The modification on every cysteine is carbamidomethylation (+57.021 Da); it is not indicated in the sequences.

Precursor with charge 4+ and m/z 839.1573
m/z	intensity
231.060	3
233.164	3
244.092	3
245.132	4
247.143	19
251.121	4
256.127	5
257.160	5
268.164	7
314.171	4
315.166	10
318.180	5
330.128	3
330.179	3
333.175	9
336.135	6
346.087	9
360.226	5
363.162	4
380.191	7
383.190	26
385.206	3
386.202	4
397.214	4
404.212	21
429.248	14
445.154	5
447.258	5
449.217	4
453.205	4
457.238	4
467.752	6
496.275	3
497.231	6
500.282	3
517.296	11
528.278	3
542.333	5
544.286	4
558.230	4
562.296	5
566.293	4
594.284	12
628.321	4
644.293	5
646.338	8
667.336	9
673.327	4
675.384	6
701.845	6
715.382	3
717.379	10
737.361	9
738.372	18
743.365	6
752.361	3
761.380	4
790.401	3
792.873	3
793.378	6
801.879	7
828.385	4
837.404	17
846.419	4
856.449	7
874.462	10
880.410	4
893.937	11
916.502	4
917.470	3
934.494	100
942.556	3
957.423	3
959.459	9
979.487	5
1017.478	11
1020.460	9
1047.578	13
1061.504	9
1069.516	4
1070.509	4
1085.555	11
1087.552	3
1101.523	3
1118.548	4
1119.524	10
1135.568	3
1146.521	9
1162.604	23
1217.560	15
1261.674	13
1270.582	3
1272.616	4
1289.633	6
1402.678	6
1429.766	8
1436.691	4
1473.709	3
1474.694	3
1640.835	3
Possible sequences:
* GKQTFIDDDVLGFMLAEAGKAEGNEAEIAEGK (prob. 99%)
Mods: none
Formula: C145H229N37O52S
Calculated monoisotopic mass: 3352.6133 Da
Precursor error: -3.9 ppm
Explained intensity: 41%
Backbone bonds with an ion: 23 of 31
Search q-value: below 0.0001
Taxon: Nitrospira moscoviensis
Observed mass: 3352.600 Da
Order not shown by the fragments: G1-F5, G23-N24, E30-K32
Assignments: y3+ 333.175, y4+ 404.212, y5+ 517.296, y6+ 646.338, y7+ 717.379, y8+ 846.419, y10+ 1017.478, y11+ 1146.521, y12+ 1217.560, y13++ 673.327, y13+++ 449.217, y14+ 1402.678, y14++ 701.845, y15+ 1473.709, y15++ 737.361, y16++ 801.879, y17++ 837.404, y18++ 893.937, y19++ 959.459, y21++ 1061.504, b5+ 562.296, b6+ 675.384, b7+ 790.401, b9+ 1020.460, b10+ 1119.524, b12+ 1289.633, b13+ 1436.691, y3-H2O+ 315.166, y4-H2O+ 386.202, y6-H2O+ 628.321, y16-H2O++ 792.873, y17-H2O++ 828.385, b4-H2O+ 397.214, b5-H2O+ 544.286, b10-H2O+ 1101.523, b12-NH3+ 1272.616, int(AGK) 257.160, int(LAE) 314.171, int(LGF) 318.180, int(DDV) 330.128, int(GFM) 336.135, int(DDD) 346.087, int(DVLG) 385.206, int(DDDV) 445.154, y16-H2O++ isotope 793.378
Likely interfering peptide: VAPAGSATDADIVITGVVQDFSANAK [z=3] - b3+ 268.164, y8+ 880.410, b12+ 1069.516, y11+ 1135.568

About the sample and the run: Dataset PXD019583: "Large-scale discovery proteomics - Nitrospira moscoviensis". The origin of the sample is Nitrospira moscoviensis. The sample: run type: fraction series; strain: M-1; genome: NZ_CP011801.1; material: cells; medium: NOB mineral salts medium with nitrite; setting: membrane bioreactor, steady state; extract: soluble protein fraction, high pH reversed-phase fractionated; fraction: high pH fraction 6. Digestion was done with trypsin. Data acquired on Q Exactive.